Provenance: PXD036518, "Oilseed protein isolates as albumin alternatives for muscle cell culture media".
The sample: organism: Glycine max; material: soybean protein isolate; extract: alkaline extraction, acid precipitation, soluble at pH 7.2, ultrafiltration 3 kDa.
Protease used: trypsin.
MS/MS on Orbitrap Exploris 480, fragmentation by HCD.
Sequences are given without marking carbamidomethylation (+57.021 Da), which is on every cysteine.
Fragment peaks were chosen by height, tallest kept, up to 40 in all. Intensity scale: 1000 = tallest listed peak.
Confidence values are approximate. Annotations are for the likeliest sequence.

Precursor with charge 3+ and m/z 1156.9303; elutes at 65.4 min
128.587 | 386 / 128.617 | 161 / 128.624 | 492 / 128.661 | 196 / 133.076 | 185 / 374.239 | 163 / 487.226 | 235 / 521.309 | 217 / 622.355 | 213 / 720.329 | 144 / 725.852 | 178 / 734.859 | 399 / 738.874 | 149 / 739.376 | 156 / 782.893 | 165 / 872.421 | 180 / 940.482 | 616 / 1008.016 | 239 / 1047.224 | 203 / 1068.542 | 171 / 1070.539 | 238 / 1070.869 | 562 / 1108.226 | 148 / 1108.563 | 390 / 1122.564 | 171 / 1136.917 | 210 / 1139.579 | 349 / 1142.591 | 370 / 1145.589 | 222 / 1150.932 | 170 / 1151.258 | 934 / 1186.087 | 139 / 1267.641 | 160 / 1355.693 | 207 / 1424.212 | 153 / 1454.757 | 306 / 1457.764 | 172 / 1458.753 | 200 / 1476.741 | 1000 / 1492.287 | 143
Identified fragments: 374.239 -> y(3) +NLK, 521.309 -> y(4) +F, 622.355 -> y(5) +T, 1476.741 -> y(12), 738.874 -> y(12)++, 487.226 -> b(4), 1068.542 -> b(10), 1139.579 -> b(11) +A, 1267.641 -> b(13) +GA, 734.859 -> b(15)++ +NS, 940.482 -> b(19)++, 1355.693 -> b(26)++, 1424.212 -> b(27)++ +H, 725.852 -> b(15)-H2O++, 782.893 -> b(16)-NH3++, 1150.932 -> parent-H2O+++, 1151.258 -> parent-NH3+++, 739.376 -> y(12)++ M+1
Candidate sequences:
1) TNDRPSIGNLAGANSLLNALPEEVIQHTFNLK + a sodium ion in place of a proton (+21.982 Da) (site open) (0.40)
Precursor neutral mass: 3467.769 Da